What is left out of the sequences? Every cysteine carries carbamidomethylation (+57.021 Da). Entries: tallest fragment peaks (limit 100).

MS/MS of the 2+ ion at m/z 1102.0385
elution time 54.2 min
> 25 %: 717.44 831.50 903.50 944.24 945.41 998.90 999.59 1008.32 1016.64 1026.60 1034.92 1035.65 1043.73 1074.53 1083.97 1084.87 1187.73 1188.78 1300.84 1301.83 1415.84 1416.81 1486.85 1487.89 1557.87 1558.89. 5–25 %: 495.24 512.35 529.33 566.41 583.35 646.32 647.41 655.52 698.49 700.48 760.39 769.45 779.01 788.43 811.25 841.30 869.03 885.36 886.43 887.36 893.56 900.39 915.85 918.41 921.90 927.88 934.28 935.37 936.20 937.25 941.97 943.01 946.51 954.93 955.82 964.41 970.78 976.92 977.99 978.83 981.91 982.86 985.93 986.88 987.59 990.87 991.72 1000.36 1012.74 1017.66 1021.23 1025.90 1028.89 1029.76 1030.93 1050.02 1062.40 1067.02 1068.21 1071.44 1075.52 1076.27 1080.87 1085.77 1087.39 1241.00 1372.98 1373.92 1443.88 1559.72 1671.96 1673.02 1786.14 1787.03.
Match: TMEERLANEILDAANNTGAAV
Conf.: 99%
Formula: C90H151N27O35S | Calculated monoisotopic mass: 2202.0587 Da | Bonds covered: 15 of 20 | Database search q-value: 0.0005 | From protein: Small ribosomal subunit protein uS7 (rpsG, P21469) | Protein positions: 115-135 | Measured neutral mass: 2202.062 Da
Ion assignments:
646.32 y7
717.44 y8
788.43 y9
903.50 y10
1016.64 y11
1443.88 y15
647.41 b5
760.39 b6
831.50 b7
945.41 b8
1074.53 b9
1187.73 b10
1300.84 b11
1415.84 b12
1486.85 b13
1557.87 b14
1671.96 b15
893.56 b16++
944.24 b17++
1008.32 b19++
1043.73 b20++
700.48 y8-NH3
946.51 b8 iso1
1017.66 y11 iso1
1075.52 b9 iso1
1188.78 b10 iso1
1301.83 b11 iso1
1416.81 b12 iso1
1487.89 b13 iso1
1558.89 b14 iso1
1673.02 b15 iso1

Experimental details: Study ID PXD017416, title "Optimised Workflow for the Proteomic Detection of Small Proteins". The origin of the sample is Bacillus subtilis subsp. subtilis str. 168. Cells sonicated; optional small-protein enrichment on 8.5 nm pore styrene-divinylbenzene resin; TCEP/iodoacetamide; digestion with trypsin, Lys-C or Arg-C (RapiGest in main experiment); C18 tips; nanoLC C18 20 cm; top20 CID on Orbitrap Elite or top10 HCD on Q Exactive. Conditions of this sample: strain: 168 trp+; material: cells (intracellular proteins); extract: Lys-C digest; method: LTQ Orbitrap Elite, CID. Protein cleavage by trypsin. The technique used to fragment the peptides was CID. Fragments were measured at unit resolution, so match them within 0.5 m/z.